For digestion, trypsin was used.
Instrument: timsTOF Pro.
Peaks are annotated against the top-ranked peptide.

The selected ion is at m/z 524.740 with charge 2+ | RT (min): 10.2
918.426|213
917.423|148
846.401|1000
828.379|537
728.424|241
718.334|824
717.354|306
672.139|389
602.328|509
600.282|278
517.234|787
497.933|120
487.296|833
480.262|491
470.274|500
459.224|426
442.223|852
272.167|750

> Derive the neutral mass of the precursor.
1047.465 Da; that is (m/z − 1.00728) times 2.

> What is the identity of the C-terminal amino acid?
Arginine, i.e. R.

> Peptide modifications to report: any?
None to report.

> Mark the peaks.
272.167 [y2], 487.296 [y4], 602.328 [y5], 717.354 [y6], 846.401 [y7], 917.423 [y8], 459.224 [y8 2+], 470.274 [y4-NH3], 828.379 [y7-H2O]

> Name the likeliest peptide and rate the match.
MAEDDSKPR
Reliability: 0.99

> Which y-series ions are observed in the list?
y2, y4, y5, y6, y7 and y8.

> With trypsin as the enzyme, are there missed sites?
None.

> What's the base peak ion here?
The peak at m/z 846.401 comes from y7, that is, the last 7 residues (EDDSKPR), charge 1+.